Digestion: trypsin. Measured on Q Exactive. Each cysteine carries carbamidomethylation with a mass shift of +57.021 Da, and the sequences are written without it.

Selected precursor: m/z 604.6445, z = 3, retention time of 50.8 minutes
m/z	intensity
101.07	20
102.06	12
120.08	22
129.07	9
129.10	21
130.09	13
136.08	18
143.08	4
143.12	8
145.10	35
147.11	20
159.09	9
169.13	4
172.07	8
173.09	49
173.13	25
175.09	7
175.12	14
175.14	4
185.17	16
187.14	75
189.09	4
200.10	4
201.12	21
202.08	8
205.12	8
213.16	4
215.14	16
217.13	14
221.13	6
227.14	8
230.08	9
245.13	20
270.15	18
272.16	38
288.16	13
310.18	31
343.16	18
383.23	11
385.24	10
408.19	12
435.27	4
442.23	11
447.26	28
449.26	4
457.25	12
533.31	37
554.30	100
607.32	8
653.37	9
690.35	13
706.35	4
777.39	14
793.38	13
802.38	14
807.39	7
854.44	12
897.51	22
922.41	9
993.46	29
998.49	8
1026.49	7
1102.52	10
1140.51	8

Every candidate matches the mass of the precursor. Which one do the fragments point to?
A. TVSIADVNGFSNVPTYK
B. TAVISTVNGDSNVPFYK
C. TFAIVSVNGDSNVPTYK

Choose B, TAVISTVNGDSNVPFYK. Matching b and y ions: 5 for A, 10 for B and 3 for C.

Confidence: secure
Marked peaks: y1 = 147.11, y2 = 310.18, y3 = 457.25, y4 = 554.30, y5 = 653.37, y7 = 854.44, y9 = 1026.49, b2 = 173.09, b3 = 272.16, b4 = 385.24, y1-H2O = 129.10, y1-NH3 = 130.09, a2 = 145.10, int(STV-H2O) = 270.15, int(STV) = 288.16, int(PFY) = 408.19, imm. F = 120.08, imm. Y = 136.08